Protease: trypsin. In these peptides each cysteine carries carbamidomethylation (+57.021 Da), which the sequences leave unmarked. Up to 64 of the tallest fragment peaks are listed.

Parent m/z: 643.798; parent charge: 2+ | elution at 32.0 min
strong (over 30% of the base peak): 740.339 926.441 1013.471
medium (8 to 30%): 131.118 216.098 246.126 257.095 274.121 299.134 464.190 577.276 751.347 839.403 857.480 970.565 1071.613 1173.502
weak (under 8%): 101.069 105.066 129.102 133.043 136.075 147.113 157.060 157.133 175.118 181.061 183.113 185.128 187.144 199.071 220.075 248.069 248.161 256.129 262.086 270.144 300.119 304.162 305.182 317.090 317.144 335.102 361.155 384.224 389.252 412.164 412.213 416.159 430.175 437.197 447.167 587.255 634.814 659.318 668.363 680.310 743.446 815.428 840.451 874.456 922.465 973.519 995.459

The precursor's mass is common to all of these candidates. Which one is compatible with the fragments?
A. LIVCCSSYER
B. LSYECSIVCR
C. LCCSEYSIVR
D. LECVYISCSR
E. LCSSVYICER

Select E (LCSSVYICER).

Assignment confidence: 0.99
Marked peaks: 175.118 y(1); 304.162 y(2); 464.190 y(3); 577.276 y(4); 740.339 y(5); 839.403 y(6); 926.441 y(7); 1013.471 y(8); 1173.502 y(9); 587.255 y(9)++; 274.121 b(2); 361.155 b(3); 447.167 y(3)-NH3; 995.459 y(8)-H2O; 430.175 b(4)-H2O; 246.126 a(2); 220.075 int CS-CO; 248.069 int CS; 317.090 int CSS-H2O; 335.102 int CSS; 133.043 C(cam) immonium; 136.075 Y immonium
Probable second peptide in the scan: SQTINTPGVITR (2+), giving 216.098 b(2); 317.144 b(3); 389.252 y(3); 743.446 y(7); 857.480 y(8); 970.565 y(9); 1071.613 y(10)